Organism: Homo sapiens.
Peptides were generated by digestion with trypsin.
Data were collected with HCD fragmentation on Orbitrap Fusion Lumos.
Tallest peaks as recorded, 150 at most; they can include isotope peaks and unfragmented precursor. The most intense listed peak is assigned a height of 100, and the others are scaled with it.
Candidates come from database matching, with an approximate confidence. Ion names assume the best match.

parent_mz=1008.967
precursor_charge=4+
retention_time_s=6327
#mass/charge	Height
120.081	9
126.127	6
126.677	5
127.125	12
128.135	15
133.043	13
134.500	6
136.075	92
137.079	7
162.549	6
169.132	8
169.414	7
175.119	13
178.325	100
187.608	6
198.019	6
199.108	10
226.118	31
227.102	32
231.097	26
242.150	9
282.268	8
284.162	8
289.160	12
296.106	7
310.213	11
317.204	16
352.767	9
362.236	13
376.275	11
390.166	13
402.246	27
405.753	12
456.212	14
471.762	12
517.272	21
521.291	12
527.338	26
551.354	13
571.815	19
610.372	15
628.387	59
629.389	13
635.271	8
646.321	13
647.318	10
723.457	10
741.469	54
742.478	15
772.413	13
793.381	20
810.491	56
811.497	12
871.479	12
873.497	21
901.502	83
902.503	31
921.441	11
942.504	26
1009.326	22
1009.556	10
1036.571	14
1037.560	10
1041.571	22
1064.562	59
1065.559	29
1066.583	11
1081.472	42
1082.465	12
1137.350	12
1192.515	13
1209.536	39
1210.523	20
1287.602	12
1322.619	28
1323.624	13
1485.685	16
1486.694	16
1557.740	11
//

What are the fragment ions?
y1 +R: 175.119
y2 +N: 289.160
y3 +L: 402.246
y4 +D: 517.272
y5 +E: 646.321
y6 +F: 793.381
y7 +Q: 921.441
y8 +C[+57.0215]: 1081.472
y9 +Q: 1209.536
y10 +I: 1322.619
y11 +Y: 1485.685
b1 +[+229.1629]-S: 317.204
b3 +PL: 527.338
b4 +T: 628.387
b5 +I: 741.469
b6 +C[+57.0215]: 901.502
b7 +Y: 1064.562
y9-NH3: 1192.515
b4-H2O: 610.372
b5-H2O: 723.457
a7: 1036.571
internal-PE-CO: 199.108
internal-PE: 227.102
internal-IQ: 242.150
internal-YPE: 390.166
internal-PEYTGS: 635.271
immonium F: 120.081
immonium C(cam): 133.043
immonium Y: 136.075
tag reporter: 126.127
tag reporter: 127.125
tag reporter: 128.135
immonium Y M+1: 137.079
b4 M+1: 629.389
y5 M+1: 647.318
b5 M+1: 742.478
b6 M+1: 902.503
b7 M+1: 1065.559
y8 M+1: 1082.465
y10 M+1: 1323.624
y11 M+1: 1486.694

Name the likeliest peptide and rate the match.
[+229.1629]-SPLTIC[+57.0215]YPEYTGSNTYEEAAAYIQC[+57.0215]QFEDLNR
Confidence in the match: firm, 99%

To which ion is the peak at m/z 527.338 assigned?
At m/z 527.338 the ion is b3, which denotes the first 3 residues (SPL), charge 1+.

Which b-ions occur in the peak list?
b1, b3, b4, b5, b6 and b7.

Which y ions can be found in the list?
y1, y2, y3, y4, y5, y6, y7, y8, y9, y10 and y11.

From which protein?
Guanine nucleotide-binding protein G(i) subunit alpha-3 (GNAI3, P08754), residues 281 to 312.